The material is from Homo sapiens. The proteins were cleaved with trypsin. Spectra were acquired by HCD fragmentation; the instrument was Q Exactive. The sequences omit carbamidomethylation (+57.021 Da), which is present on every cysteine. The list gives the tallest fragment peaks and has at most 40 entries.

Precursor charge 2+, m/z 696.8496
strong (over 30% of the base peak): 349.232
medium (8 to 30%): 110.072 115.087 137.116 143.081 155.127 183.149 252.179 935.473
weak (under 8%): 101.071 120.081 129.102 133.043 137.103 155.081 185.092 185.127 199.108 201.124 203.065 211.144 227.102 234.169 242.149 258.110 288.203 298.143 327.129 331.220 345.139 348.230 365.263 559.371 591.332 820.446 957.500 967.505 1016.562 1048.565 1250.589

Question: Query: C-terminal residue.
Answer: The residue is lysine (K).

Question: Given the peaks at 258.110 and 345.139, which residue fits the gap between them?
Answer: For a gap of 87.029, the match is serine (S), with residue mass 87.032.

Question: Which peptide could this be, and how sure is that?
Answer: AADSLDTCPIPPK(+8.01) (prob. 99%)

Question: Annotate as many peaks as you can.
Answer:
- y_3, 349.232
- y_2, 252.179
- a_2, 115.087
- b_2, 143.081
- y_8, 935.473
- y_1-H2O, 137.116
- int(PI-CO), 183.149
- y_1, 155.127
- b_3, 258.110
- y_7, 820.446
- int(DS), 203.065
- int(PI), 211.144
- b_4, 345.139
- y_5, 559.371
- y_9, 1048.565
- int(SL), 201.124
- imm C(cam), 133.043
- b_4-H2O, 327.129
- y_2-H2O, 234.169
- y_3-H2O, 331.220